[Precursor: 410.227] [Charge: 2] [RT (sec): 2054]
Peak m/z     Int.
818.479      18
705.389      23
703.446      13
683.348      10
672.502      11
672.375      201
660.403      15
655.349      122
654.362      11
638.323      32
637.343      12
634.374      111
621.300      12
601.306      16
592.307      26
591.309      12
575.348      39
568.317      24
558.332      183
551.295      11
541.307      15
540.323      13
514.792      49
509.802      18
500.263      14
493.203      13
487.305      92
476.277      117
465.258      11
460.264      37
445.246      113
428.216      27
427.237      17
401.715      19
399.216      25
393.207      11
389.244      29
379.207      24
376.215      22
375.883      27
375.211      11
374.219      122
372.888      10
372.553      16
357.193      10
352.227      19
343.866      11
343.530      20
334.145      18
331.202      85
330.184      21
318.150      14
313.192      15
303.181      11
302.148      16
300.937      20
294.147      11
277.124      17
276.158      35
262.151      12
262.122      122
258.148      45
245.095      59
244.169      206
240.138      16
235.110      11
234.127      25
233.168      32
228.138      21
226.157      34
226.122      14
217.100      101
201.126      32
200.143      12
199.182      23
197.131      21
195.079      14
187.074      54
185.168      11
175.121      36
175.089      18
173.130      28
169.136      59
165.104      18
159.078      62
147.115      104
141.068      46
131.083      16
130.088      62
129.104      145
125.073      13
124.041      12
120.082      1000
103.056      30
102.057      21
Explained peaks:
y1 +K: 147.115
y2 +P: 244.169
y3 +S: 331.202
y4 +N: 445.246
y5 +I: 558.332
y6 +N: 672.375
b2 +FN: 262.122
b3 +I: 375.211
y1-H2O: 129.104
y1-NH3: 130.088
y2-H2O: 226.157
y3-H2O: 313.192
y4-H2O: 427.237
y4-NH3: 428.216
y5-H2O: 540.323
y5-NH3: 541.307
y6-H2O: 654.362
y6-NH3: 655.349
b2-NH3: 245.095
b3-H2O: 357.193
a2: 234.127
precursor-NH3 2+: 401.715
internal-NI-CO: 200.143
internal-NI: 228.138
imm F: 120.082
Best candidate: FNINSPK
Confidence: 99%
PTMs: none
Chemical formula: C37H58N10O11
Monoisotopic mass: 818.4287 Da
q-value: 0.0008
Observed mass: 818.439 Da
Order taken from the database: none
Looks chimeric with: NPVTDKVSLEK [z=3] - y2 276.158, y3 389.244, y4 476.277, y5 575.348, y6 703.446

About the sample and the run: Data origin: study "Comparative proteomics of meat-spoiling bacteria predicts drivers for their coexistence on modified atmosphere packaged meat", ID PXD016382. Experimental condition: material: bacterial cells; medium: meat simulation medium; time: exponential growth phase. Protease: trypsin. The mass spectrometer used was Q Exactive HF-X, with HCD as the fragmentation method.